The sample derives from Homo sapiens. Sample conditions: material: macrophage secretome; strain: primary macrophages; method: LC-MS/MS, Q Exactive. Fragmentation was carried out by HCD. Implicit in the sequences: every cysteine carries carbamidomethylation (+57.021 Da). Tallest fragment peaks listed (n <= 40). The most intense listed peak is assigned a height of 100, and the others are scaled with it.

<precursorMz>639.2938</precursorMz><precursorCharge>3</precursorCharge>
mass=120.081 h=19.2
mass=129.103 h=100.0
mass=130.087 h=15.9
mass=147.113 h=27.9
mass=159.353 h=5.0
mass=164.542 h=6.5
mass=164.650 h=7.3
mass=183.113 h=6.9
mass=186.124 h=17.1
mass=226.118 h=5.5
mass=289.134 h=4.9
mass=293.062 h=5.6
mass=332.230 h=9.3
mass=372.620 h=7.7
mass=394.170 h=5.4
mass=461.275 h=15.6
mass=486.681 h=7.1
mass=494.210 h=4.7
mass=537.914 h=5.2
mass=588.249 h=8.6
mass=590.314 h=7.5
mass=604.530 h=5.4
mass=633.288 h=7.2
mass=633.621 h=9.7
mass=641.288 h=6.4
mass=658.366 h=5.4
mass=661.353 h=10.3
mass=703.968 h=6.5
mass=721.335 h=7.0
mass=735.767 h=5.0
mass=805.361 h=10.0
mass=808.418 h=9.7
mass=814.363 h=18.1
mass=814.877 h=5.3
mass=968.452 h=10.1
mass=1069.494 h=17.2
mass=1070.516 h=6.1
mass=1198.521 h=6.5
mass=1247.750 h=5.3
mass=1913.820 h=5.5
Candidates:
  CKADDKETCFAEEGKK (near certain, 99%)
Modifications: only the fixed ones; Molecular formula: C78H126N22O30S2; Mass error: +7.5 ppm; Explained intensity: 70%; Bond coverage: 10 of 15; Taxon: Homo sapiens; Precursor neutral mass: 1914.860 Da; Residues the ladder does not order: C1-K2, A3-D4, D5-E7, G14-K15
Interpreted peaks:
mass=120.081 h=19.2 ion=immonium F
mass=129.103 h=100.0 ion=y1-H2O
mass=130.087 h=15.9 ion=y1-NH3
mass=147.113 h=27.9 ion=y1
mass=159.353 h=5.0 ion=unknown
mass=164.542 h=6.5 ion=unknown
mass=164.650 h=7.3 ion=unknown
mass=183.113 h=6.9 ion=unknown
mass=186.124 h=17.1 ion=int. GK
mass=226.118 h=5.5 ion=unknown
mass=289.134 h=4.9 ion=b2
mass=293.062 h=5.6 ion=unknown
mass=332.230 h=9.3 ion=y3
mass=372.620 h=7.7 ion=unknown
mass=394.170 h=5.4 ion=unknown
mass=461.275 h=15.6 ion=y4
mass=486.681 h=7.1 ion=unknown
mass=494.210 h=4.7 ion=unknown
mass=537.914 h=5.2 ion=unknown
mass=588.249 h=8.6 ion=unknown
mass=590.314 h=7.5 ion=y5
mass=604.530 h=5.4 ion=unknown
mass=633.288 h=7.2 ion=precursor-H2O+++
mass=633.621 h=9.7 ion=precursor-NH3+++
mass=641.288 h=6.4 ion=unknown
mass=658.366 h=5.4 ion=unknown
mass=661.353 h=10.3 ion=y6
mass=703.968 h=6.5 ion=unknown
mass=721.335 h=7.0 ion=y12++
mass=735.767 h=5.0 ion=unknown
mass=805.361 h=10.0 ion=y14-H2O++
mass=808.418 h=9.7 ion=y7
mass=814.363 h=18.1 ion=y14++
mass=814.877 h=5.3 ion=unknown
mass=968.452 h=10.1 ion=y8
mass=1069.494 h=17.2 ion=y9
mass=1070.516 h=6.1 ion=unknown
mass=1198.521 h=6.5 ion=unknown
mass=1247.750 h=5.3 ion=unknown
mass=1913.820 h=5.5 ion=unknown